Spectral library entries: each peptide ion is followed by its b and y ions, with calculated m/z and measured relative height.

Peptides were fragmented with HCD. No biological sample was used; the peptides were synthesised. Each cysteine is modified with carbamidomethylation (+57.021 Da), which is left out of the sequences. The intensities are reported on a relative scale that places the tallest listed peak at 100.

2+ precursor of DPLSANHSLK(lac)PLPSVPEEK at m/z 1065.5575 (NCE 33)
147.1128 ... 7 <y1>, 213.0870 ... 4 <b2>, 276.1554 ... 22 <y2>, 326.1711 ... 5 <b3>,
405.1980 ... 5 <y3>, 413.2031 ... 4 <b4>, 484.2402 ... 7 <b5>, 502.2508 ... 100 <y4>,
568.2908 ... 5 <b10++>, 598.2831 ... 5 <b6>, 601.3192 ... 5 <y5>, 616.8171 ... 2 <b11++>,
735.3420 ... 9 <b7>, 785.4039 ... 30 <y7>, 822.3741 ... 9 <b8>, 898.4880 ... 2 <y8>,
935.4581 ... 12 <b9>, 959.5176 ... 1 <y17++>, 995.5408 ... 19 <y9>, 1008.0440 ... 4 <y18++>,
1135.5742 ... 33 <b10>, 1195.6569 ... 6 <y10>, 1308.7410 ... 2 <y11>, 1345.7111 ... 11 <b12>,
1395.7729 ... 3 <y12>, 1529.7958 ... 2 <b14>, 1532.8319 ... 2 <y13>, 1628.8643 ... 5 <b15>,
1646.8748 ... 2 <y14>

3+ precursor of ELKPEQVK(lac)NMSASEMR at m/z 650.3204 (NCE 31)
175.1190 ... 45 <y1>, 243.1339 ... 32 <b2>, 261.6207 ... 3 <y4++>, 306.1594 ... 34 <y2>,
340.6552 ... 2 <y6++>, 371.2289 ... 19 <b3>, 435.2020 ... 15 <y3>, 512.7873 ... 1 <b8++>,
522.2341 ... 31 <y4>, 593.2712 ... 50 <y5>, 635.3290 ... 1 <b10++>, 678.8450 ... 3 <b11++>,
680.3032 ... 100 <y6>, 725.3828 ... 21 <b6>, 789.8661 ... 3 <y13++>, 811.3437 ... 44 <y7>,
853.9136 ... 5 <y14++>, 910.4557 ... 21 <y15++>, 925.3866 ... 67 <y8>, 1024.5674 ... 4 <b8>,
1125.5027 ... 18 <y9>, 1138.6102 ... 1 <b9>, 1224.5712 ... 2 <y10>, 1352.6296 ... 1 <y11>

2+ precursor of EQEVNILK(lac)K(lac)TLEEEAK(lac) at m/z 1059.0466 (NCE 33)
258.1085 ... 76 <b2>, 387.1510 ... 40 <b3>, 419.2137 ... 14 <y3>, 486.2195 ... 17 <b4>,
548.2562 ... 41 <y4>, 600.2624 ... 17 <b5>, 677.2988 ... 57 <y5>, 713.3464 ... 13 <b6>,
790.3829 ... 49 <y6>, 891.4305 ... 83 <y7>, 1091.5466 ... 100 <y8>, 1291.6627 ... 89 <y9>,
1404.7468 ... 85 <y10>, 1517.8309 ... 26 <y11>, 1631.8738 ... 37 <y12>

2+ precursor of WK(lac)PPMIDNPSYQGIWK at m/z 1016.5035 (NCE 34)
147.1128 ... 26 <y1>, 333.1921 ... 80 <y2>, 387.2027 ... 43 <b2>, 446.2762 ... 5 <y3>,
484.2554 ... 10 <b3>, 489.7558 ... 3 <y8++>, 503.2976 ... 26 <y4>, 631.3562 ... 12 <y5>,
765.3583 ... 4 <b12++>, 774.8794 ... 11 <y13++>, 794.4196 ... 10 <y6>, 823.4058 ... 100 <y14++>,
881.4516 ... 9 <y7>, 978.5043 ... 63 <y8>, 1092.5472 ... 34 <y9>, 1207.5742 ... 22 <y10>,
1320.6583 ... 22 <y11>, 1451.6987 ... 12 <y12>, 1548.7516 ... 18 <y13>, 1645.8043 ... 52 <y14>

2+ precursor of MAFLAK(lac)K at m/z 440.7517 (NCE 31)
147.1128 ... 19 <y1>, 203.0849 ... 62 <b2>, 339.7129 ... 13 <y5++>, 347.2289 ... 45 <y2>,
350.1533 ... 22 <b3>, 375.2314 ... 6 <y6++>, 418.2660 ... 83 <y3>, 463.2374 ... 1 <b4>,
531.3501 ... 53 <y4>, 534.2745 ... 1 <b5>, 678.4185 ... 100 <y5>, 734.3906 ... 1 <b6>,
749.4556 ... 58 <y6>

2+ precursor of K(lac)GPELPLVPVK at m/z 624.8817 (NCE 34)
147.1128 ... 35 <y1>, 246.1812 ... 9 <y2>, 258.1448 ... 18 <b2>, 343.2340 ... 100 <y3>,
355.1976 ... 5 <b3>, 442.3024 ... 10 <y4>, 484.2402 ... 10 <b4>, 496.3130 ... 18 <y9++>,
555.3865 ... 2 <y5>, 597.3243 ... 11 <b5>, 652.4392 ... 54 <y6>, 694.3770 ... 2 <b6>,
765.5233 ... 18 <y7>, 807.4611 ... 5 <b7>, 894.5659 ... 8 <y8>, 906.5295 ... 9 <b8>,
991.6187 ... 27 <y9>, 1048.6401 ... 24 <y10>

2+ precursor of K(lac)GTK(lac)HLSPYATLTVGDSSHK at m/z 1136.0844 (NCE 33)
147.1128 ... 18 <y1>, 284.1717 ... 38 <y2>, 630.2842 ... 56 <y6>, 696.3675 ... 89 <b5>,
729.3526 ... 24 <y7>, 809.4516 ... 100 <b6>, 830.4003 ... 36 <y8>, 896.4836 ... 86 <b7>,
1375.6852 ... 46 <y13>

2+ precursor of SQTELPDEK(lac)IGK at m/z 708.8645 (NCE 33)
147.1128 ... 10 <y1>, 204.1343 ... 14 <y2>, 216.0979 ... 45 <b2>, 317.1456 ... 10 <b3>,
317.2183 ... 8 <y3>, 429.7320 ... 6 <y7++>, 446.1881 ... 8 <b4>, 486.2740 ... 4 <y8++>,
517.3344 ... 8 <y4>, 646.3770 ... 9 <y5>, 656.3250 ... 3 <b6>, 761.4039 ... 3 <y6>,
858.4567 ... 100 <y7>, 971.5408 ... 25 <y8>, 1100.5834 ... 14 <y9>, 1201.6311 ... 31 <y10>

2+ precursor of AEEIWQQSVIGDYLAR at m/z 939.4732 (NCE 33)
175.1190 ... 18 <y1>, 201.0870 ... 75 <b2>, 246.1561 ... 10 <y2>, 330.1296 ... 100 <b3>,
359.2401 ... 8 <y3>, 443.2137 ... 28 <b4>, 522.3035 ... 58 <y4>, 629.2930 ... 16 <b5>,
637.3304 ... 8 <y5>, 694.3519 ... 68 <y6>, 718.3701 ... 1 <y12++>, 757.3515 ... 6 <b6>,
807.4359 ... 62 <y7>, 885.4101 ... 4 <b7>, 906.5043 ... 30 <y8>, 972.4421 ... 1 <b8>,
993.5364 ... 89 <y9>, 1071.5105 ... 1 <b9>, 1121.5950 ... 83 <y10>, 1249.6536 ... 76 <y11>,
1435.7328 ... 76 <y12>, 1548.8169 ... 6 <y13>, 1677.8595 ... 2 <y14>